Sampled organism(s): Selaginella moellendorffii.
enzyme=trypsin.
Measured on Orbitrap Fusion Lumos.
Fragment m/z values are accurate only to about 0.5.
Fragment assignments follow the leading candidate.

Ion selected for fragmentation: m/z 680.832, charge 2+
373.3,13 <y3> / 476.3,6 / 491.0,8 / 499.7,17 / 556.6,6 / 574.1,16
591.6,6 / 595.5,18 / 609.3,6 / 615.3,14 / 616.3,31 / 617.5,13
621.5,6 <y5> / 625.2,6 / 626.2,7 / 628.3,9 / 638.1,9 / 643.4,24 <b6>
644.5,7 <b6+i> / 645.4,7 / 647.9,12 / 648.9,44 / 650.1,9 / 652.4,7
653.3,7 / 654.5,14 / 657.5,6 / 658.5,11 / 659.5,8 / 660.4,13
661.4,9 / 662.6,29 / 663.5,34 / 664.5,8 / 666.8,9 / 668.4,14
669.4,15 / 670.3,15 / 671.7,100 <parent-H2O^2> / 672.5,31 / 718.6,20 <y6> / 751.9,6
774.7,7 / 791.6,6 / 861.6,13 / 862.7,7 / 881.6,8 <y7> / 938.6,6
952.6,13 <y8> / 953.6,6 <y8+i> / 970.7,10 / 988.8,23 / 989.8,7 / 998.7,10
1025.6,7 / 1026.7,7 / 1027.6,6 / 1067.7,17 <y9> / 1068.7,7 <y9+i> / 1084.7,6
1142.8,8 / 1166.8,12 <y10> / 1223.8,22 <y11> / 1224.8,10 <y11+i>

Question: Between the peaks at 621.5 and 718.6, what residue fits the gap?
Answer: For a gap of 97.1, the match is proline (P), with residue mass 97.1.

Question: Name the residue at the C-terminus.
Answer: K, lysine.

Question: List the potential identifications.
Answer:
- HGVDAYPFTPEK | very high, 99%

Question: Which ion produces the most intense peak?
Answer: Peak at m/z 671.7, assigned parent-H2O^2: the whole peptide after loss of water.

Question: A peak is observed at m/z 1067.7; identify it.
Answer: m/z 1067.7 is y9: the last 9 residues (DAYPFTPEK), charge 1+.

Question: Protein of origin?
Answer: protein-disulfide reductase (SELMODRAFT_440252, D8RAI0), residues 320 to 331 (other genes whose proteins hold it: 1).